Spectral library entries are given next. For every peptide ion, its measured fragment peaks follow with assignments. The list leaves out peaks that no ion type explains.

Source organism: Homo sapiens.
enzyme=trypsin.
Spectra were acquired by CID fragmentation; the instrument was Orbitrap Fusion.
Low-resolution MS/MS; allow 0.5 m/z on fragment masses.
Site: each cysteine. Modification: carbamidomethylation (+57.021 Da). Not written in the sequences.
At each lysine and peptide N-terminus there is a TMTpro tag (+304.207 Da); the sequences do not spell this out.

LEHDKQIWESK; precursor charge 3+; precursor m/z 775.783
1. 418.21  0.17 b1
2. 451.38  0.28 y1
3. 538.41  0.38 y2
4. 539.38  0.15 y2 iso1
5. 547.36  0.24 b2
6. 616.44  0.14 b5(2+)
7. 667.43  0.26 y3
8. 736.94  0.70 b7(2+)
9. 764.03  1.00 y7(2+)
10. 769.99  0.14 precursor-18(3+)
11. 799.54  0.47 b4
12. 830.13  0.27 b8(2+)
13. 853.46  0.66 y4
14. 854.52  0.27 y4 iso1
15. 890.23  0.33 y9(2+)
16. 894.66  0.43 b9(2+)
17. 938.13  0.16 b10(2+)
18. 954.71  0.18 y10(2+)
19. 966.61  0.16 y5
Posterior probability: 99%

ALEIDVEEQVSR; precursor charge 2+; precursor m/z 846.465
1. 365.27  0.09 y6-18(2+)
2. 376.29  0.30 b1
3. 481.24  0.21 y8(2+)
4. 489.33  0.47 y4 or b2
5. 618.40  1.00 y5 or b3
6. 731.53  0.28 b4
7. 747.41  0.15 y6
8. 828.53  0.43 b5-18
9. 837.68  0.37 precursor-18(2+)
10. 945.61  0.19 b6
11. 961.56  0.20 y8
12. 962.53  0.10 y8 iso1
13. 1074.63  0.64 y9
14. 1075.66  0.12 y9 iso1
15. 1203.67  0.50 y10
16. 1204.69  0.17 y10 iso1
17. 1316.65  0.38 y11
18. 1317.68  0.14 y11 iso1
19. 1517.82  0.08 b11
Posterior probability: 99%

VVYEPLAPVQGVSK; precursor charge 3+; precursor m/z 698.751
1. 451.29  0.40 y1
2. 452.26  0.09 y1 iso1
3. 503.34  0.09 b2
4. 509.92  0.66 y7(2+)
5. 538.43  0.85 y2
6. 539.37  0.19 y2 iso1
7. 545.39  0.13 y8(2+)
8. 637.41  0.11 y3
9. 650.59  0.08 y10(2+)
10. 729.33  0.26 b11(2+)
11. 779.05  1.00 b12(2+)
12. 795.38  0.14 b4
13. 796.32  0.05 b4 iso1
14. 822.66  0.39 b13(2+)
15. 1005.57  0.07 b6
16. 1018.68  0.11 y7
17. 1019.75  0.05 y7 iso1
18. 1076.63  0.58 b7
19. 1077.69  0.26 b7 iso1
Posterior probability: 99%